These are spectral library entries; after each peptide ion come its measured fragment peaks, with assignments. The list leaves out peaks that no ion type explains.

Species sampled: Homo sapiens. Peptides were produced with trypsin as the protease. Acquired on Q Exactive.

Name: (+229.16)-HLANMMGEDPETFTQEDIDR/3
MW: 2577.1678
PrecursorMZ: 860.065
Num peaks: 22
110.071 30 immonium H
120.081 58 immonium F
175.119 63 y1
230.170 100 whole tag
310.139 16 int(PET-H2O)
328.149 13 int(PET)
333.199 63 b4^2+
339.233 12 a1
367.228 59 b1
403.229 27 y3
480.312 30 b2
501.227 10 y4-NH3
518.255 14 y4
551.349 29 b3
665.391 66 b4
768.437 11 a5
796.433 28 b5
876.406 25 y7
1023.473 14 y8
1040.929 18 y18-H2O^2+
1124.520 12 y9
1350.611 14 y11
Reliability: confident

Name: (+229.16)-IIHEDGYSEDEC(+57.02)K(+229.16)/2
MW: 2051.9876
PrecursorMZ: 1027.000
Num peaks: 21
110.071 6 immonium H
230.170 100 whole tag
251.149 6 int(IH)
315.259 33 a1
343.253 49 b1
364.124 7 int(HED-H2O)
376.275 10 y1
382.134 5 int(HED)
428.342 9 a2
456.337 26 b2
536.306 10 y2
565.398 6 a3
593.396 8 b3
665.349 15 y3
694.445 4 a4
722.439 6 b4
780.373 5 y4
837.464 10 b5
996.448 4 y6
1216.533 11 y8
1331.551 7 y9
Reliability: confident

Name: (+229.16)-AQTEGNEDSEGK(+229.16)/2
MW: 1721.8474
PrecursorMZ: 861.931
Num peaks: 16
230.170 100 whole tag
273.211 10 a1
301.206 16 b1
376.274 29 y1
401.270 6 a2
429.265 16 b2
433.295 15 y2
530.314 5 b3
544.328 3 y3-H2O
562.340 7 y3
631.360 3 y4-H2O
649.369 15 y4
659.356 7 b4
764.399 4 y5
1064.506 5 y8
1074.487 6 b8
Reliability: confident

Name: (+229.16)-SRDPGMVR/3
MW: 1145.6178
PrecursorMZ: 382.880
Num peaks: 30
112.087 15 immonium R-NH3
155.081 37 int(PG)
157.108 5 y1-H2O
158.092 22 y1-NH3
161.074 4 int(GM-CO)
175.119 74 y1
189.069 8 int(GM)
230.170 22 whole tag
237.155 39 b2^2+
257.160 17 y2-NH3
274.187 15 y2
280.154 5 y5^2+
286.121 29 int(PGM)
289.206 8 a1
294.668 34 b3^2+
317.201 14 b1
371.705 20 b5^2+
385.189 10 int(PGMV)
388.201 4 y3-NH3
405.226 14 y3
437.226 8 b6^2+
445.222 7 y4-NH3
456.276 23 b2-NH3
462.248 49 y4
473.303 4 b2
542.273 10 y5-NH3
559.301 100 y5
571.302 51 b3-NH3
725.378 8 b5-NH3
742.403 6 b5
Reliability: confident